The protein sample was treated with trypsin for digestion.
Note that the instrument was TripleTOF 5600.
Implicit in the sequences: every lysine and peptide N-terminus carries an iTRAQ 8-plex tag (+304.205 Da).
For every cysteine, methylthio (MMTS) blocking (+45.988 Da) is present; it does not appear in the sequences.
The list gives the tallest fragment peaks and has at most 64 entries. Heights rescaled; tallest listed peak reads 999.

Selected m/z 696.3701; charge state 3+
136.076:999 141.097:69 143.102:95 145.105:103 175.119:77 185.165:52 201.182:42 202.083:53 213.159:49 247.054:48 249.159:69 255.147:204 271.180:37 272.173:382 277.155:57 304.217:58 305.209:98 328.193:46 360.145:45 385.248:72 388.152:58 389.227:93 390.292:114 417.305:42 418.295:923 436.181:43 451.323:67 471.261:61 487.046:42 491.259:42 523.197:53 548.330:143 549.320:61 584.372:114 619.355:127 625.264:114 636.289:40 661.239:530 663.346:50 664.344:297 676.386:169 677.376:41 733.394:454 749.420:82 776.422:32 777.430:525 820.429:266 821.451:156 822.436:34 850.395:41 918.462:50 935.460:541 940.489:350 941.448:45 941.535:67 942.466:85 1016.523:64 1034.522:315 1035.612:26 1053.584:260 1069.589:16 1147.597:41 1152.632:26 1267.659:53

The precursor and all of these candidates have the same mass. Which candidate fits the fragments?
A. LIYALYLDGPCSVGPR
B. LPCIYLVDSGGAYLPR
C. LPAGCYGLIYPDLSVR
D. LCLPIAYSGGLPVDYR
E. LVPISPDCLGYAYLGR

The peptide is LPCIYLVDSGGAYLPR (B). Compare the matched b and y ions: 3 for A, 17 for B, 2 for C, 3 for D and 2 for E.

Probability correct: 99%
Annotation: 136.076 imm. Y, 175.119 y1, 185.165 internal LV-CO, 202.083 internal SGG, 213.159 internal LV, 249.159 internal IY-CO, 255.147 y2-NH3, 272.173 y2, 277.155 internal IY, 418.295 b1, 548.330 y4, 619.355 y5, 636.289 internal PCIYL, 664.344 b3, 676.386 y6, 733.394 y7, 777.430 b4, 820.429 y8, 935.460 y9, 940.489 b5, 1016.523 y10-H2O, 1034.522 y10, 1053.584 b6, 1147.597 y11, 1152.632 b7, 1267.659 b8